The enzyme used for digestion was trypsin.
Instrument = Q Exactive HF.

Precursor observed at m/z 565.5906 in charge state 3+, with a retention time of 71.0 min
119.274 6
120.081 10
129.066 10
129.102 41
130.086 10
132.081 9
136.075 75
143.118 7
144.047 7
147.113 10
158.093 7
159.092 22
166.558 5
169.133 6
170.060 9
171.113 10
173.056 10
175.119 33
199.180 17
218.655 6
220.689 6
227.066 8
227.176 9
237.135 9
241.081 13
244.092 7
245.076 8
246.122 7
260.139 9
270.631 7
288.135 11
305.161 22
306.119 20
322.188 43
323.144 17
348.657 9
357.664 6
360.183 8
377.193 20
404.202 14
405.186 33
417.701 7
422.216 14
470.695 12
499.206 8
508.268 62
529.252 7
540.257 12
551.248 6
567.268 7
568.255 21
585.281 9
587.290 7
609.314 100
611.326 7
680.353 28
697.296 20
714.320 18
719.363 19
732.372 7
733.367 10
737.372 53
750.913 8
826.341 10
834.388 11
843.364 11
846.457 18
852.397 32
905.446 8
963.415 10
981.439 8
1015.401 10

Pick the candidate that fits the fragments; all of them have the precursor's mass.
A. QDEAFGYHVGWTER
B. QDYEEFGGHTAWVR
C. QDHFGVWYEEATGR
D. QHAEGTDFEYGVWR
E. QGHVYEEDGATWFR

E, sequence QGHVYEEDGATWFR. The counts of b and y ions that match are 2 for A, 2 for B, 2 for C, 3 for D and 16 for E.

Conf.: almost certain, 99%
Annotation: 175.12 is y1 | 322.19 is y2 | 508.27 is y3 | 609.31 is y4 | 305.16 is y4(2+) | 680.35 is y5 | 737.37 is y6 | 852.40 is y7 | 981.44 is y8 | 323.14 is b3 | 422.22 is b4 | 585.28 is b5 | 714.32 is b6 | 357.66 is b6(2+) | 843.36 is b7 | 1015.40 is b9 | 246.12 is y3-NH3(2+) | 719.36 is y6-H2O | 360.18 is y6-H2O(2+) | 834.39 is y7-H2O | 417.70 is y7-H2O(2+) | 306.12 is b3-NH3 | 404.20 is b4-H2O | 405.19 is b4-NH3 | 567.27 is b5-H2O | 568.26 is b5-NH3 | 697.30 is b6-NH3 | 348.66 is b6-H2O(2+) | 826.34 is b7-NH3 | 470.70 is b8-H2O(2+) | 499.21 is b9-H2O(2+) | 158.09 is a2 | 129.07 is internal-GA | 173.06 is internal-DG | 227.07 is internal-ED-H2O | 237.14 is internal-HV | 244.09 is internal-DGA | 245.08 is internal-ED | 260.14 is internal-TW-CO | 288.14 is internal-TW | 120.08 is imm F | 136.08 is imm Y | 159.09 is imm W